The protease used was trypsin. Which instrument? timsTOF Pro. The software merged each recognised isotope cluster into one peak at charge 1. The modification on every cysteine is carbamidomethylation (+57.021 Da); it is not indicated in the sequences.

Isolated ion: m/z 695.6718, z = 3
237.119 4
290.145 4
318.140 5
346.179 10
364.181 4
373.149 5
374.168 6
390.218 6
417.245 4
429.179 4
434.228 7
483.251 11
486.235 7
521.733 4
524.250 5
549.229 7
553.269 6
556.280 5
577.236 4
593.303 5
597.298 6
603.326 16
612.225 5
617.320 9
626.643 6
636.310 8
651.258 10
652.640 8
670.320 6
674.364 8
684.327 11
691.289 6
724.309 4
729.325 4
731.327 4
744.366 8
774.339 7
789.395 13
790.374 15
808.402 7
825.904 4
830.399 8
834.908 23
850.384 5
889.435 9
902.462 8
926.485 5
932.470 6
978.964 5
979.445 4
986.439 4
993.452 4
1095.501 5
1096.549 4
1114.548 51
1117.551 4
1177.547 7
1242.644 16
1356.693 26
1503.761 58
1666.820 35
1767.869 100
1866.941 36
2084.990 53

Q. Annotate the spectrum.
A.
417.25 → y3
603.33 → y4
674.36 → y5
789.40 → y6
1114.55 → y9
1242.64 → y10
1356.69 → y11
1503.76 → y12
1666.82 → y13
556.28 → y13+++
1767.87 → y14
1866.94 → y15
729.33 → b5
486.24 → b7++
1096.55 → y9-H2O
373.15 → int(DAW)

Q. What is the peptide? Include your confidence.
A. W[+31.9898]VTYFNKPDIDAWELR, probability 85%